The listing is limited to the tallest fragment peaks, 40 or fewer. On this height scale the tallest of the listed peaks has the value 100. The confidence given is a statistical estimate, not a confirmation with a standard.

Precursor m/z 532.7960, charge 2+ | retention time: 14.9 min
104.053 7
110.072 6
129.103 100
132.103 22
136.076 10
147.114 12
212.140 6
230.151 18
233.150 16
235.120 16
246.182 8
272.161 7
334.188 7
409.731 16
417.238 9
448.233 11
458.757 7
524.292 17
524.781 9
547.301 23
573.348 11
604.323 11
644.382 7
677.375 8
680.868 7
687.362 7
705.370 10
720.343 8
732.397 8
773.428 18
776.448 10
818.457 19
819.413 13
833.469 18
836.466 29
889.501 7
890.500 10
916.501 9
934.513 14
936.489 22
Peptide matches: {"KYEAPMVVK": "99%"}
Elemental formula: C49H81N11O13S
Calculated mass: 1063.5736 Da
Precursor error: +3.6 ppm
Matched intensity: 38%
Bond coverage: 7 of 8
From protein: CO-methylating acetyl-CoA synthase corrinoid iron-sulfur protein large subunit (SAMN02745219_00979, A0A1M6DNA6)
Labelled peaks:
104.053 7 imm(M)
110.072 6 ?
129.103 100 y1-H2O
132.103 22 ?
136.076 10 imm(Y)
147.114 12 y1
212.140 6 ?
230.151 18 ?
233.150 16 ?
235.120 16 ?
246.182 8 y2
272.161 7 ?
334.188 7 ?
409.731 16 ?
417.238 9 ?
448.233 11 ?
458.757 7 ?
524.292 17 ?
524.781 9 ?
547.301 23 ?
573.348 11 y5
604.323 11 ?
644.382 7 y6
677.375 8 ?
680.868 7 ?
687.362 7 ?
705.370 10 ?
720.343 8 b6
732.397 8 ?
773.428 18 y7
776.448 10 ?
818.457 19 ?
819.413 13 b7
833.469 18 ?
836.466 29 ?
889.501 7 ?
890.500 10 ?
916.501 9 ?
934.513 14 ?
936.489 22 y8

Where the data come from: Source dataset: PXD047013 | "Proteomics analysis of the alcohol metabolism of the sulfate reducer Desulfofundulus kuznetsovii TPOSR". Organism: Desulfofundulus sp. TPOSR. Cell pellets sonicated in Tris-HCl, reduced (DTT), denatured (urea), alkylated (acrylamide), protein aggregation capture on magnetic beads, trypsin digestion, C8 cleanup; nanoLC C18 50 min gradient, Orbitrap Exploris 480 MS/MS, label-free quantification. The sample: strain: TPOSR (DSM 110707); genome: GCF_011393055.1; material: cells; treatment: lactate (20 mM) as electron donor; time: mid-exponential phase. Proteins were proteolysed with trypsin. Mass spectrometer: Orbitrap Exploris 480. Fragmentation method: HCD.